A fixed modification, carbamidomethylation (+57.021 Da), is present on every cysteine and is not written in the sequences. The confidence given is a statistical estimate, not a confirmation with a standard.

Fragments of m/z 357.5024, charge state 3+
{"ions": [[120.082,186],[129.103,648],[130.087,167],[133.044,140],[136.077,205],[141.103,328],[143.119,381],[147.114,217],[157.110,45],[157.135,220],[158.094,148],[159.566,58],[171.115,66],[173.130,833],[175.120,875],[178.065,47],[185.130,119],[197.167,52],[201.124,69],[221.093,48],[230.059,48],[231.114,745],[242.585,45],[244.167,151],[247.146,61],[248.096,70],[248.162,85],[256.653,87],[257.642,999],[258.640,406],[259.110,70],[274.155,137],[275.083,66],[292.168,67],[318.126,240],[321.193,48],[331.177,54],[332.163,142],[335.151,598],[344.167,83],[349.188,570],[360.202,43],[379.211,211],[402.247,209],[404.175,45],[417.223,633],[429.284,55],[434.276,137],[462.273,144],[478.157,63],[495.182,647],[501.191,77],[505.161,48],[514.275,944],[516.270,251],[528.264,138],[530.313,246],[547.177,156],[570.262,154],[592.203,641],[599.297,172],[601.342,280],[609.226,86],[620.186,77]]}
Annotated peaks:
- 175.12: y1 +R
- 335.15: y2 +C
- 495.18: y3 +C
- 248.10: y3++
- 609.23: y4 +N
- 292.17: b2 +KY
- 349.19: b3 +G
- 462.27: b4 +L
- 157.11: y1-H2O
- 158.09: y1-NH3
- 318.13: y2-NH3
- 159.57: y2-NH3++
- 478.16: y3-NH3
- 592.20: y4-NH3
- 274.16: b2-H2O
- 331.18: b3-H2O
- 332.16: b3-NH3
- 321.19: a3
- 434.28: a4
- 133.04: imm. C(cam)
- 136.08: imm. Y
Best match: KYGLNCCR [secure]
Elemental formula: C43H71N15O13S2
Theoretical neutral mass: 1069.4797 Da
Precursor error: +5.3 ppm
Bonds covered: 6 of 7
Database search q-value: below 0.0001
Neutral mass: 1069.485 Da
Stretches of unproven order: K1-Y2

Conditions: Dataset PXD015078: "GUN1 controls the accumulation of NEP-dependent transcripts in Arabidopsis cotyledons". The analysed material came from Arabidopsis thaliana. Sample details: strain: Col-0; genotype: wild type; material: seedlings (cotyledons); treatment: lincomycin; time: 6 days after sowing; extract: soluble protein fraction. Digested with trypsin. The instrument used was Q Exactive.